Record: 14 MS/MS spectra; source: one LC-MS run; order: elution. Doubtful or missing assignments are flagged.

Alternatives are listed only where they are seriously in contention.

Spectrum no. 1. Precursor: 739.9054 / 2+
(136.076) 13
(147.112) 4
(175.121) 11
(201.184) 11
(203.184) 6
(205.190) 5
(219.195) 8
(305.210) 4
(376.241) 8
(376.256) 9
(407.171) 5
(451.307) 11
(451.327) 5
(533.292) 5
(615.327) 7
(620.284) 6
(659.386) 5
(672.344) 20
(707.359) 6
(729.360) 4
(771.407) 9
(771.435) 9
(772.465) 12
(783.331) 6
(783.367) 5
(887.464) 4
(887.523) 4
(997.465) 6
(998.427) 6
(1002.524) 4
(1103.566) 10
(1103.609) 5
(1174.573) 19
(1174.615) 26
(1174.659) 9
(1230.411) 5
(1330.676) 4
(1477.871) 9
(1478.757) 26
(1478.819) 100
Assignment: [iTRAQ8plex]-ATDDLINVTGR
Posterior probability: 90%
Calculated mass: 1477.8043 Da
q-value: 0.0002
Observed mass: 1477.796 Da
Fragment ions: y1 (175.12) | b1 (376.26) | y6 (659.39) | b4 (707.36) | y7 (772.47) | y9 (1002.52) | y10 (1103.57) | precursor (1478.82)

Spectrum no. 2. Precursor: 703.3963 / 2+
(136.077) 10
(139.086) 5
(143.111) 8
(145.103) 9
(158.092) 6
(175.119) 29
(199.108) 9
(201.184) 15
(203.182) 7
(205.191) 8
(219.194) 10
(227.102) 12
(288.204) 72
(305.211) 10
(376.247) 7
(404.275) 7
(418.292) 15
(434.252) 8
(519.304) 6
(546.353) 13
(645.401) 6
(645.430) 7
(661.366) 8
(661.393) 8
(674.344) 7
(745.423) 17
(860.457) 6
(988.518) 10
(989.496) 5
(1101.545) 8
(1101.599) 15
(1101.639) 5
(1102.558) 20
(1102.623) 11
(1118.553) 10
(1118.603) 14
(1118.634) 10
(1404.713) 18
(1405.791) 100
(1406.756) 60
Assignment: [iTRAQ8plex]-LQDQITDLR
Posterior probability: 99%
Calculated mass: 1404.7879 Da
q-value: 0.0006
Observed mass: 1404.778 Da
Fragment ions: y1-NH3 (158.09) | y1 (175.12) | y2 (288.20) | cleaved tag (305.21) | b1 (418.29) | b2 (546.35) | b3 (661.39) | y6 (745.42) | y7 (860.46) | y8 (988.52) | b7 (1118.60)

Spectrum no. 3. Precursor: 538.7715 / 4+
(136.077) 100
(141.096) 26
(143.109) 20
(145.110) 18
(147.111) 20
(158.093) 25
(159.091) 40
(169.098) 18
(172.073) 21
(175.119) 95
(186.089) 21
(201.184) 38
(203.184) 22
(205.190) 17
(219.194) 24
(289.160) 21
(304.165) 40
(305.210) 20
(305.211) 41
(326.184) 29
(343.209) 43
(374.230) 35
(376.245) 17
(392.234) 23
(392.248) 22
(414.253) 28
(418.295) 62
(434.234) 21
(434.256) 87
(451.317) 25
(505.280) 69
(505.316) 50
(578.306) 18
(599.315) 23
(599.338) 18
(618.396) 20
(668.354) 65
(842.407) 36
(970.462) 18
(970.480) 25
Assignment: [iTRAQ8plex]-EAYMGNVLQGGEGQAPAR
Posterior probability: 90%
Calculated mass: 2151.0686 Da
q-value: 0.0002
Observed mass: 2151.057 Da
Fragment ions: immonium Y (136.08) | y1-NH3 (158.09) | internal AP (169.10) | internal GN (172.07) | y1 (175.12) | internal QG (186.09) | cleaved tag (305.21) | y3-NH3 (326.18) | y3 (343.21) | y4 (414.25) | b1 (434.26) | b3 (668.35) | y9 (842.41) | b6 (970.46)

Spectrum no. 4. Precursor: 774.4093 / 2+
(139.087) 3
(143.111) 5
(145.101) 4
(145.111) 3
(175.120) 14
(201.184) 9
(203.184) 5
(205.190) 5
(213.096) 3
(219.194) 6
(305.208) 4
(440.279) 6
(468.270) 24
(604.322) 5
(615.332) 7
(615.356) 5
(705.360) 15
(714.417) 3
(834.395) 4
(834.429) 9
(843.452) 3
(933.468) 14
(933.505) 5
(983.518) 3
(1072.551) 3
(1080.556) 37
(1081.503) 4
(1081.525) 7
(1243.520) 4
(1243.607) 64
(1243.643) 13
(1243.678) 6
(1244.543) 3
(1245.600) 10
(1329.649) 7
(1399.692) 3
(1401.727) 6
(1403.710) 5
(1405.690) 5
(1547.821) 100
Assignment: [iTRAQ8plex]-YFVETGAMAVR
Posterior probability: 99%
Calculated mass: 1546.8121 Da
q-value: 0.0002
Observed mass: 1546.804 Da
Fragment ions: y1 (175.12) | a1 (440.28) | b1 (468.27) | y6 (604.32) | b2 (615.36) | y7 (705.36) | b3 (714.42) | y8 (834.43) | b4 (843.45) | y9 (933.47) | b6-H2O (983.52) | b7 (1072.55) | y10 (1080.56) | precursor (1547.82)

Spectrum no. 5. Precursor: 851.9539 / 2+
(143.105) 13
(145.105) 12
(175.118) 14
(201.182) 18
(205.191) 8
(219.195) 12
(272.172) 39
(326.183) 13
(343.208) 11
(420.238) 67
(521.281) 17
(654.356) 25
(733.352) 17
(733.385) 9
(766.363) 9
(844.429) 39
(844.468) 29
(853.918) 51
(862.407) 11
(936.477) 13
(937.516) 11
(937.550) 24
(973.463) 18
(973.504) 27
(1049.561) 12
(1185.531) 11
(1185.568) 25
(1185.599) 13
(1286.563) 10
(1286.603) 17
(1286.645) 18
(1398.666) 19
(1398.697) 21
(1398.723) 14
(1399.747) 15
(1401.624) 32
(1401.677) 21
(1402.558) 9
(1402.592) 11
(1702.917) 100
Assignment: [iTRAQ8plex]-SQMDGLIPGVEPR
Posterior probability: 90%
Calculated mass: 1701.9027 Da
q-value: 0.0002
Observed mass: 1701.893 Da
Fragment ions: y1 (175.12) | y2 (272.17) | y6 (654.36) | b4 (766.36) | b6 (936.48) | y9 (937.55) | b7 (1049.56) | precursor (1702.92)

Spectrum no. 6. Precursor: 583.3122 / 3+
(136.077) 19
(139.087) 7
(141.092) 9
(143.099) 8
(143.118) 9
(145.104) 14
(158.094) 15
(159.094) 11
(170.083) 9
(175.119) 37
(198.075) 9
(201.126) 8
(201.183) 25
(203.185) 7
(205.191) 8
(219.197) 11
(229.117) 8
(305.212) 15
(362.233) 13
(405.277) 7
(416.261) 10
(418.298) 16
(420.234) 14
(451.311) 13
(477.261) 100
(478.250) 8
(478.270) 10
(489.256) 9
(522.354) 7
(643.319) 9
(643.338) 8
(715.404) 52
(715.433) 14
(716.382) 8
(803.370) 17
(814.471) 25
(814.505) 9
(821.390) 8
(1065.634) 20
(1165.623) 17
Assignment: [iTRAQ8plex]-GDPC[Carbamidomethyl]SLVGLEQLR
Posterior probability: 99%
Calculated mass: 1746.9241 Da
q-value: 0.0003
Observed mass: 1746.915 Da
Fragment ions: y1-NH3 (158.09) | y1 (175.12) | cleaved tag (305.21) | b1 (362.23) | y3 (416.26) | b2 (477.26) | y6 (715.40) | b5-H2O (803.37) | y7 (814.47) | b5 (821.39)

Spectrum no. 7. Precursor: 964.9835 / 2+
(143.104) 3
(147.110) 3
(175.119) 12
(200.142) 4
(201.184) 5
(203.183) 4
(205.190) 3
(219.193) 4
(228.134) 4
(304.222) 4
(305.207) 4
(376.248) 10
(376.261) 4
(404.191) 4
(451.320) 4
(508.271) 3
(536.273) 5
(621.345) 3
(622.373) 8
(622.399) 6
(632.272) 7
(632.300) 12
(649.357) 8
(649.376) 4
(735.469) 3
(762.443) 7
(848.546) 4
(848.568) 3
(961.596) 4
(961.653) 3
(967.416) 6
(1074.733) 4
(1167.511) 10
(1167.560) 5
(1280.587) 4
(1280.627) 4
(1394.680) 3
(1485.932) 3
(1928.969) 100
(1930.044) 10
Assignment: [iTRAQ8plex]-AC[Carbamidomethyl]LISLGYDVENDR
Posterior probability: 99%
Calculated mass: 1927.9616 Da
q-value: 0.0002
Observed mass: 1927.952 Da
Fragment ions: y1 (175.12) | b1 (376.25) | y3 (404.19) | b2 (536.27) | y5 (632.30) | b3 (649.36) | b4 (762.44) | y8 (967.42) | y10 (1167.51) | y11 (1280.63) | precursor (1928.97)

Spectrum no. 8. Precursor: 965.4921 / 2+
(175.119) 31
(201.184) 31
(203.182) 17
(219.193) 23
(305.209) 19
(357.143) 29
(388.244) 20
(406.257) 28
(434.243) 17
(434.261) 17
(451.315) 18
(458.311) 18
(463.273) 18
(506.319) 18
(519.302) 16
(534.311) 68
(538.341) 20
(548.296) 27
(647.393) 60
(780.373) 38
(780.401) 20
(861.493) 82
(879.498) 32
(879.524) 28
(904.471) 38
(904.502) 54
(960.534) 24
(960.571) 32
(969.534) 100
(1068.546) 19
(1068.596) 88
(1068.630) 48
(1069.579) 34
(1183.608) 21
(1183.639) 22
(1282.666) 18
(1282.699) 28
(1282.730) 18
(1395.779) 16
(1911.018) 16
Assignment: [iTRAQ8plex]-ENIQVFDFELSER
Posterior probability: 90%
Calculated mass: 1928.9787 Da
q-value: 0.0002
Observed mass: 1928.970 Da
Fragment ions: y1 (175.12) | a1 (406.26) | b1 (434.26) | b2 (548.30) | y6 (780.40)

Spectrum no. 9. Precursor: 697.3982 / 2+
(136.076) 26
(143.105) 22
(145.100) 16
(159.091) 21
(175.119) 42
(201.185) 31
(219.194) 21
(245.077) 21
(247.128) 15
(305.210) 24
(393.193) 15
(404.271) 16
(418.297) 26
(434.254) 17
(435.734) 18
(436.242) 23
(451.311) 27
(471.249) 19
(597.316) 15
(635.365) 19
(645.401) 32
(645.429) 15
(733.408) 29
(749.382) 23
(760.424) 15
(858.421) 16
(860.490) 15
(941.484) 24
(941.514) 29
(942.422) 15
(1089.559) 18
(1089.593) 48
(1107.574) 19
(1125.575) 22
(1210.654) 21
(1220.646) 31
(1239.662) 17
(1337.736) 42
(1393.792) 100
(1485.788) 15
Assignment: [iTRAQ8plex]-TLDDLFPLR
Posterior probability: 75%
Close rivals: none of these (25%)
Observed mass: 1392.782 Da
Fragment ions: y1 (175.12) | cleaved tag (305.21) | y5 (645.40) | y6 (760.42) | y7-NH3 (858.42) | precursor (1393.79)

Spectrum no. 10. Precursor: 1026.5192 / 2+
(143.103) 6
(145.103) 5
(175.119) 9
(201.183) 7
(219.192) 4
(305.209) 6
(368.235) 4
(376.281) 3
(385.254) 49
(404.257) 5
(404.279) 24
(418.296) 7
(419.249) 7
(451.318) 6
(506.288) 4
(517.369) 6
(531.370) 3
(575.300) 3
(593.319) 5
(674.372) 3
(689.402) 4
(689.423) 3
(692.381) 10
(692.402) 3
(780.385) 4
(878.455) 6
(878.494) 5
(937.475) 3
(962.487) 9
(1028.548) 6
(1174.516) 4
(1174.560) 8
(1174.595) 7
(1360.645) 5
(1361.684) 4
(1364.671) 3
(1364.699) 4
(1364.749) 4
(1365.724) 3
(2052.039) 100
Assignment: [iTRAQ8plex]-NSSVWPDSEVFDPLR
Posterior probability: 99%
Calculated mass: 2051.0267 Da
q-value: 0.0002
Observed mass: 2051.024 Da
Fragment ions: y1 (175.12) | cleaved tag (305.21) | y3-NH3 (368.24) | y3 (385.25) | b1 (419.25) | b2 (506.29) | b3-H2O (575.30) | b3 (593.32) | b4-H2O (674.37) | b4 (692.38) | b5 (878.46) | y8 (962.49) | y10 (1174.56) | y11 (1360.65)

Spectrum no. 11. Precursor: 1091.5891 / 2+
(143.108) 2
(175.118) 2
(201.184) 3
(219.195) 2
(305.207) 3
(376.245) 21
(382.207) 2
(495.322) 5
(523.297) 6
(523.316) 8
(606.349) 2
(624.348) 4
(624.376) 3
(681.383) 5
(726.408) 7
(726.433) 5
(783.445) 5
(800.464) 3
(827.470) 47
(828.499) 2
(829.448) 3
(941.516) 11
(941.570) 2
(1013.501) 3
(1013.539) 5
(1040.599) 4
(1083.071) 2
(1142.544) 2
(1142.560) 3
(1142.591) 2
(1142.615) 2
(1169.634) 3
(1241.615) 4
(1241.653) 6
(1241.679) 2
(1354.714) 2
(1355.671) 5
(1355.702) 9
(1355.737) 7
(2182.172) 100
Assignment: [iTRAQ8plex]-AFTGFIVEADTPGVQIGR
Posterior probability: 99%
Calculated mass: 2181.1737 Da
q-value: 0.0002
Observed mass: 2181.164 Da
Fragment ions: y1 (175.12) | b1 (376.25) | internal PGVQ (382.21) | a2 (495.32) | b2 (523.32) | b3-H2O (606.35) | b3 (624.38) | b4 (681.38) | y7 (726.43) | y8 (827.47) | y10 (1013.54) | b7 (1040.60) | precursor-NH3^2 (1083.07) | y11 (1142.59) | b8 (1169.63) | y12 (1241.65) | y13 (1354.71) | b10 (1355.70) | precursor (2182.17)

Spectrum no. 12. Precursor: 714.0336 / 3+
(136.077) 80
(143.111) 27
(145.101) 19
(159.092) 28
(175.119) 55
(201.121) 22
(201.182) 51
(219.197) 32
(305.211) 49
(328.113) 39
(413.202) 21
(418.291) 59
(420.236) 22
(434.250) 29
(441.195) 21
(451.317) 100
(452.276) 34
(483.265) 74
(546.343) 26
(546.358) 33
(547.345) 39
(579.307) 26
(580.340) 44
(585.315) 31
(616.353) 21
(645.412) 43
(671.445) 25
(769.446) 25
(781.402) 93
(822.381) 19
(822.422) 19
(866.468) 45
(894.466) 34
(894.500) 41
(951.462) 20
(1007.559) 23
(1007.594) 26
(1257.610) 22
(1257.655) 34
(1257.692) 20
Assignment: [iTRAQ8plex]-LQVLDTSQEGWWFAR
Posterior probability: 90%
Calculated mass: 2139.1056 Da
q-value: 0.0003
Observed mass: 2139.079 Da
Fragment ions: immonium W (159.09) | y1 (175.12) | cleaved tag (305.21) | b1 (418.29) | b2 (546.36) | y4 (579.31) | b3 (645.41) | y7 (951.46)

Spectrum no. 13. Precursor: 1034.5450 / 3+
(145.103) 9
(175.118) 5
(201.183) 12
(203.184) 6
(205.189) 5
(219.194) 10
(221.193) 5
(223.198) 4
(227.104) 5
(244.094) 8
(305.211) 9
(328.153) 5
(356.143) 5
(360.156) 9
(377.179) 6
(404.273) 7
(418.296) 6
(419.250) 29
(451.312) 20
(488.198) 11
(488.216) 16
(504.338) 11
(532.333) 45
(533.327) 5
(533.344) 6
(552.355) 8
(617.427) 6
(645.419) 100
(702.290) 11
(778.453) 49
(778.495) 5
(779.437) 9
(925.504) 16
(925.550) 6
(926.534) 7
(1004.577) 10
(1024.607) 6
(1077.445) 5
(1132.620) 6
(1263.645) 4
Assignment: [iTRAQ8plex]-NIIPFDQMTIEDLNEVFPETK[iTRAQ8plex]
Posterior probability: 90%
Calculated mass: 3100.6252 Da
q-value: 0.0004
Observed mass: 3100.613 Da
Fragment ions: cleaved tag (305.21) | b1 (419.25) | y1 (451.31) | a2 (504.34) | b2 (532.33) | y2 (552.36) | a3 (617.43) | b3 (645.42) | y4 (778.45) | y5 (925.50) | b6 (1004.58) | y6 (1024.61) | b7 (1132.62) | b8 (1263.65)

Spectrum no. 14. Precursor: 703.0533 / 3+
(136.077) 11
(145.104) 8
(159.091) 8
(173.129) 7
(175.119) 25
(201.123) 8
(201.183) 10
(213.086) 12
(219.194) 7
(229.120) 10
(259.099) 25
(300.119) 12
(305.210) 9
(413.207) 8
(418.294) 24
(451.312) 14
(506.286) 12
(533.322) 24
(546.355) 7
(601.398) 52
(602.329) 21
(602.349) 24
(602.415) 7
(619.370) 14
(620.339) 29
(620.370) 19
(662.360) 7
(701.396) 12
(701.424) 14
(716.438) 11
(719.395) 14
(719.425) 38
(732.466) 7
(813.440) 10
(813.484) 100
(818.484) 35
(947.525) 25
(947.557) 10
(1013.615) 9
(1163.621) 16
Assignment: [iTRAQ8plex]-NSLISSLEEEVSILNR
Posterior probability: 90%
Calculated mass: 2106.1475 Da
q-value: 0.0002
Observed mass: 2106.138 Da
Fragment ions: y1 (175.12) | cleaved tag (305.21) | b2 (506.29) | b3-NH3 (602.35) | b3 (619.37) | y6 (701.42) | y7-NH3 (813.44)

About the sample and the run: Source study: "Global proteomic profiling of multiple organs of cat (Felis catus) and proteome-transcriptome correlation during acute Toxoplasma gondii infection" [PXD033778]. Biological source: Felis catus. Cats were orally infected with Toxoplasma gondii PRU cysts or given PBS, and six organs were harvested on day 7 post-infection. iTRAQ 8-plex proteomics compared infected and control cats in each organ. Sample conditions: time: 7 days post-infection. Proteolysis: trypsin. MS/MS acquired on TripleTOF 5600.